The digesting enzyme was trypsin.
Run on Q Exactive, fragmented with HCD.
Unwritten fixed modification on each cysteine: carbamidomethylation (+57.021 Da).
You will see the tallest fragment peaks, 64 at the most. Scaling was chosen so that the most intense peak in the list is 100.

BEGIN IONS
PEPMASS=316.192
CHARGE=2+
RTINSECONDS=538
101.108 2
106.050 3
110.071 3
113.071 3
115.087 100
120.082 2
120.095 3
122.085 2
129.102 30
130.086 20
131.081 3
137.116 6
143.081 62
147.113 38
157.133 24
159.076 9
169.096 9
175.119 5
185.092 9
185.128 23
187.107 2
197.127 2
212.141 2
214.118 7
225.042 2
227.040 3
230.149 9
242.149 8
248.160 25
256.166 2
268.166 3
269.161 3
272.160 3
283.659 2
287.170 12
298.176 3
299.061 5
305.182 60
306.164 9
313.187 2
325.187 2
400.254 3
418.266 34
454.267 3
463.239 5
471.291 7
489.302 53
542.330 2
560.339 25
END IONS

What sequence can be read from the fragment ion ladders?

The precursor ion at m/z 316.192 carries charge 2+, so its neutral mass is 630.369 Da.

y series, read from the C-terminus, beginning at water plus a proton (19.018):
y1 147.113: +128.095 = K
y2 248.160: +101.047 = T
y3 305.182: +57.022 = G
y4 418.266: +113.084 = L/I
y5 489.302: +71.036 = A
y6 560.339: +71.037 = A
Last y -> MH+ (whole peptide): 71.04 = A

b ions read from the N-terminal end; the starting point is a proton (1.007):
b2 143.081: +142.074 = perhaps A + A
b3 214.118: +71.037 = A

The matched sequence, AAALGTK, has a theoretical mass of 630.370 Da. These steps cannot tell L from I.

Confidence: very high
Peak identities: Imm-K 101.108, a2 115.087, y1-H2O 129.102, y1-NH3 130.086, int. GT-CO 131.081, b2 143.081, y1 147.113, int. AL-CO 157.133, int. GT 159.076, int. AL 185.128, b3 214.118, y2-H2O 230.149, int. ALG 242.149, y2 248.160, int. AAL 256.166, y6-NH3++ 272.160, y3-H2O 287.170, y3 305.182, int. AALG 313.187, y4-H2O 400.254, y4 418.266, y5-H2O 471.291, y5 489.302, y6-H2O 542.330, y6 560.339